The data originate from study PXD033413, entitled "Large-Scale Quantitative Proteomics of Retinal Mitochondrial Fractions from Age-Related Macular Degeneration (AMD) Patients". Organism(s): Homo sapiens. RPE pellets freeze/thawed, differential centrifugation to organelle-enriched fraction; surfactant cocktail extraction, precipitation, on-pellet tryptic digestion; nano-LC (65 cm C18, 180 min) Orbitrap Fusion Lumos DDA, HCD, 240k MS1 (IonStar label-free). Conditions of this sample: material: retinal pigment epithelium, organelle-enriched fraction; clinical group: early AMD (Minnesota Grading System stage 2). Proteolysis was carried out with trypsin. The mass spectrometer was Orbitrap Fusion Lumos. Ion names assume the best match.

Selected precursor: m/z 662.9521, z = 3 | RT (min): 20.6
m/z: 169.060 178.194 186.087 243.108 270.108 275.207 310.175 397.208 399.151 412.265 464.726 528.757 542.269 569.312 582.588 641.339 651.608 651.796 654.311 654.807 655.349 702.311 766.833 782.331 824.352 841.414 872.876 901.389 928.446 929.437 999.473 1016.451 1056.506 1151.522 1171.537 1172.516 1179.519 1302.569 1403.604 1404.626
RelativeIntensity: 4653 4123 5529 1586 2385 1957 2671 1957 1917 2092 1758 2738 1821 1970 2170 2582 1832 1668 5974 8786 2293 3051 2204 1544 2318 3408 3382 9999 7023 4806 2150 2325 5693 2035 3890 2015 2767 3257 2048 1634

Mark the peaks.
- 275.21: y2
- 412.27: y3
- 655.35: y5
- 841.41: y7
- 928.45: y8
- 464.73: y8^2
- 999.47: y9
- 1056.51: y10
- 528.76: y10^2
- 1171.54: y11
- 1302.57: y12
- 651.80: y12^2
- 1403.60: y13
- 702.31: y13^2
- 766.83: y14^2
- 824.35: y15^2
- 872.88: y16^2
- 901.39: y17^2
- 186.09: b2
- 243.11: b3
- 169.06: b2-NH3
- 270.11: int. GPD
- 399.15: int. GPDE

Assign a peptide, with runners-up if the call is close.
{"GQGPDETMDGASGENEHKK": "confident"}
Apparently also in the isolation window: QRQEVC(cam)QSYK (2+), giving y2 310.18, y3 397.21, b4 542.27, b5 641.34, b8 1016.45, b9 1179.52